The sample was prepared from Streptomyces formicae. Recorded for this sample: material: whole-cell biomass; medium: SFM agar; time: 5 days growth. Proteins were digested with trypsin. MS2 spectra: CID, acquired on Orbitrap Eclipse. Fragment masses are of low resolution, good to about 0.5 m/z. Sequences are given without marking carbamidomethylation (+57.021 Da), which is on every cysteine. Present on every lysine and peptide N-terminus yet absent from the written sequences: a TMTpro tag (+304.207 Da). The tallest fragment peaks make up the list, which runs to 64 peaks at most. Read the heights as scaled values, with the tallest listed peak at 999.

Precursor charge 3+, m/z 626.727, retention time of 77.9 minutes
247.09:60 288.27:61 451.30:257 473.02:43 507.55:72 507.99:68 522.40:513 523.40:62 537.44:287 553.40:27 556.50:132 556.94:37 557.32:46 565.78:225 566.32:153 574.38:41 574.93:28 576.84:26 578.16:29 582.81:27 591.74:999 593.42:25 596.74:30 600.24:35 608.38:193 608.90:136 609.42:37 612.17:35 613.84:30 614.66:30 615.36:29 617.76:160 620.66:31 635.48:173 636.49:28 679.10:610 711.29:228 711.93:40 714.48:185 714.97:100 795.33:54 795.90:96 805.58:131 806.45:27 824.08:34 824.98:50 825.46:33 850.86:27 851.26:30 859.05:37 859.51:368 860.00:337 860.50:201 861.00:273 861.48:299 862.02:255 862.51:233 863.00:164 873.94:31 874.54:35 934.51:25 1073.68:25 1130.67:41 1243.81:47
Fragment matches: 451.30 = y1 +K, 522.40 = y2 +A, 635.48 = y3 +I, 805.58 = y5 +GL, 934.51 = y6 +E, 473.02 = b5^2+, 1073.68 = b6 +E, 537.44 = b6^2+, 1130.67 = b7 +G, 565.78 = b7^2+, 1243.81 = b8 +L, 679.10 = b9^2+ +I, 714.48 = b10^2+ or y10-H2O^2+, 523.40 = y2 isotope, 636.49 = y3 isotope, 806.45 = y5 isotope
Proposed peptide: QREILEGLIAK (confidence 0.99)
Mods: only the fixed ones
Calculated mass: 1877.1595 Da
Explained intensity: 33%
Cleavages seen: 6 of 10
Source protein: Kinase protein (KY5_6289, A0A291QIF5)
Residues: 58-68
Precursor neutral mass: 1877.159 Da
Stretches of unproven order: Q1-L5